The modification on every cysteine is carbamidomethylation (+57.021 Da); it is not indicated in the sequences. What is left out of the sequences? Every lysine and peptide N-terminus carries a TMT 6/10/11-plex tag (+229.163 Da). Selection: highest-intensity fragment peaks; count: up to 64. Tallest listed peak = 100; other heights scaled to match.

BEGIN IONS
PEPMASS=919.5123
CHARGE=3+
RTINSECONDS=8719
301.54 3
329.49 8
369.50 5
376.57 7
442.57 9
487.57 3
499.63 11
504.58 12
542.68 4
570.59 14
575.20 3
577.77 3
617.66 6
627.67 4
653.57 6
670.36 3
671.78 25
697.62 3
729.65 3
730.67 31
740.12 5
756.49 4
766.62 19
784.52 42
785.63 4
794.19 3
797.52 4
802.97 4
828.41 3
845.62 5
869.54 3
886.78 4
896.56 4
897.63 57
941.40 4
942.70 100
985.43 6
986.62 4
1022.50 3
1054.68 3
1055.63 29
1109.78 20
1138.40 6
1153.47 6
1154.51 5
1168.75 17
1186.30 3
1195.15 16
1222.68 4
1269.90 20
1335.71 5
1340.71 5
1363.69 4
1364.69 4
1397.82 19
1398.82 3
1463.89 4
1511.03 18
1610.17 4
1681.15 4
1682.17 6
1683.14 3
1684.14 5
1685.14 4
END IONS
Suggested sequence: FSTSGLSISGLNPLPNPSYLLPPR
Reliability: highly likely
Next best: nothing close
Modified residues: only the fixed ones | Chemical formula: C124[13C]4H203N30[15N]O36 | Calculated mass: 2755.5112 Da | Mass error: +1.4 ppm | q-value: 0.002 | Residues the ladder does not order: F1-I8, G10-N12, P13-N16, S18-L21, P22-R24
Peak identities:
mz,ion
942.70,y8
730.67,y13-H2O(2+)
1109.78,b9
1195.15,b21(2+)
845.62,y7
369.50,y3
1022.50,b8
697.62,b12(2+)

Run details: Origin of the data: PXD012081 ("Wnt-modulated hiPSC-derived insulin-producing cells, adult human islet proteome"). Taxon: Homo sapiens. Sample details: run type: fraction series; material: hiPSC-derived pancreatic endocrine cells and adult pancreatic islets (mixed in TMT pool); extract: basic pH reversed-phase peptide fraction. For digestion, trypsin was used. Which instrument and fragmentation? Orbitrap Fusion and CID. MS2 resolution: low (0.5 m/z tolerance).